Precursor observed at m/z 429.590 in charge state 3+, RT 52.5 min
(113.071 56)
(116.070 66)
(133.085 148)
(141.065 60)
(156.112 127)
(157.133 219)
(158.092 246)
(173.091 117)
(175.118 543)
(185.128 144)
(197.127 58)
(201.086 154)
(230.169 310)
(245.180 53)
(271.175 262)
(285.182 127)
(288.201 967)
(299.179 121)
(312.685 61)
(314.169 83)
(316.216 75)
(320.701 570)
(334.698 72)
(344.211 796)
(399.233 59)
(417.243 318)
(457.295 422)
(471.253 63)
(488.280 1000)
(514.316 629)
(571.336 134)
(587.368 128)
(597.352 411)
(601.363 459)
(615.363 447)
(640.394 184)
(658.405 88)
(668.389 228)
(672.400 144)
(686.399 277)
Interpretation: [TMT6plex]-NLGTALAELR, firm
PTMs: a TMT 6/10/11-plex tag on the N-terminus; Chemical formula: C53[13C]4H100N15[15N]O17; Share of listed intensity explained: 82%; Protein match: Talin-1 (Tln1, P26039); Neutral mass: 1285.748 Da
Ion assignments:
157.13	int. AL-28
158.09	y(1)-17
173.09	int. TA
175.12	y(1)
185.13	int. AL
201.09	int. AE
230.17	intact tag
271.18	y(2)-17
288.20	y(2)
314.17	int. LAE
316.22	a(1)
344.21	b(1)
399.23	y(3)-18
417.24	y(3)
457.30	b(2)
471.25	y(4)-17
488.28	y(4)
514.32	b(3)
587.37	a(4)
597.35	b(4)-18
601.36	y(5)
615.36	b(4)
658.41	a(5)
668.39	b(5)-18
672.40	y(6)
686.40	b(5)

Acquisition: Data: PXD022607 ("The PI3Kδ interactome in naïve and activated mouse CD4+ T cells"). The sample comes from Mus musculus. Affinity purification of biotin-tagged PI3K p110δ from primary mouse CD4+ T cells, compared with control purifications from BirA-only mice, identifies the p110δ interactome. Purifications from unstimulated and TCR-stimulated cells were compared, and the interactome of naïve CD4+ T cells was compared with that of IL-2-expanded T cell blasts. Three independent experiments were TMT10plex-labelled and pooled. Recorded for this sample: material: CD4+ T cell blasts; extract: streptavidin affinity purification; mixed: p110δ-AviTag vs control pull-down, unstimulated vs TCR-stimulated. Protease for the digest: trypsin. Spectra were recorded on Q Exactive Plus using HCD fragmentation.